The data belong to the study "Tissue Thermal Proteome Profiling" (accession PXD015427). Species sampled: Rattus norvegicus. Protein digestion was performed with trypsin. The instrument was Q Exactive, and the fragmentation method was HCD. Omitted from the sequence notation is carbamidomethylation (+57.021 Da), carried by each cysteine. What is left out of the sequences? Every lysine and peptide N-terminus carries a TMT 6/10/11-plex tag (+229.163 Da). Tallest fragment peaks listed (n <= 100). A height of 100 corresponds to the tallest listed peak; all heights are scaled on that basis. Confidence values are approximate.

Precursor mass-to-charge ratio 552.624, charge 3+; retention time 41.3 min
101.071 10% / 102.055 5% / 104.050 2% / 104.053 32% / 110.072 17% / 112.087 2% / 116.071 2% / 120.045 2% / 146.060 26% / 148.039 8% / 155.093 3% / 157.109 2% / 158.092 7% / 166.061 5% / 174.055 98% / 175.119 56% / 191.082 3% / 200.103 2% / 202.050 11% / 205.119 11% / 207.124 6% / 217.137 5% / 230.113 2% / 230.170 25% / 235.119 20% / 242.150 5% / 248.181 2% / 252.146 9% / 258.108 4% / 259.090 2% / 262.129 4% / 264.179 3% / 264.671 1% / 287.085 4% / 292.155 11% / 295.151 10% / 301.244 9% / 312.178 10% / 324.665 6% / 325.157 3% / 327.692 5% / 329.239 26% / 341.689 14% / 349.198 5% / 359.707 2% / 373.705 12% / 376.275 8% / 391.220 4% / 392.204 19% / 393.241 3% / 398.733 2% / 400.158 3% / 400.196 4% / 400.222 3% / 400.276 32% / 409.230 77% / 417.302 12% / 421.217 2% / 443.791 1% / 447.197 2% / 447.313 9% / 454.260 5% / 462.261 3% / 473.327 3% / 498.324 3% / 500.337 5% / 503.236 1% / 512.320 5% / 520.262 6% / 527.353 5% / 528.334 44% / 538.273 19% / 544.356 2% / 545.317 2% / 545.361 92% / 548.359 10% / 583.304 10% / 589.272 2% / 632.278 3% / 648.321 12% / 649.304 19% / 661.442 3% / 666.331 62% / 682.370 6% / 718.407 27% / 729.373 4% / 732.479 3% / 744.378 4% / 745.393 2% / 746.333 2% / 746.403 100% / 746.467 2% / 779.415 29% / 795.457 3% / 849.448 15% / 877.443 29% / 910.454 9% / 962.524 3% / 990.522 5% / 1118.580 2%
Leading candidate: VAQW[Dioxidation]MIQEPHR
Confidence in the match: fairly confident, 90%
Theoretical neutral mass: 1654.8453 Da
Bonds covered: 10 of 10
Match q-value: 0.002
Source protein: Adenosine kinase (Adk, Q64640)
Protein positions: 88-98
Species: Rattus norvegicus
Precursor neutral mass: 1654.850 Da
Order not shown by the fragments: none
What each peak is:
101.071 → imm Q
102.055 → imm E
104.053 → imm M
110.072 → imm H
112.087 → imm R-NH3
157.109 → y1-H2O
158.092 → y1-NH3
175.119 → y1
200.103 → int. AQ
205.119 → y3²⁺
207.124 → int. PH-CO
230.113 → int. QE-CO
230.170 → intact tag
235.119 → int. PH
242.150 → int. IQ
258.108 → int. QE
295.151 → y2-NH3
301.244 → a1
312.178 → y2
324.665 → y5-H2O²⁺
325.157 → y5-NH3²⁺
329.239 → b1
391.220 → y3-H2O
392.204 → y3-NH3
400.276 → b2
409.230 → y3
500.337 → a3
520.262 → y4-H2O
528.334 → b3
538.273 → y4
648.321 → y5-H2O
649.304 → y5-NH3
666.331 → y5
718.407 → a4
729.373 → b4-NH3
746.403 → b4
779.415 → y6
849.448 → a5
877.443 → b5
910.454 → y7
990.522 → b6
1118.580 → b7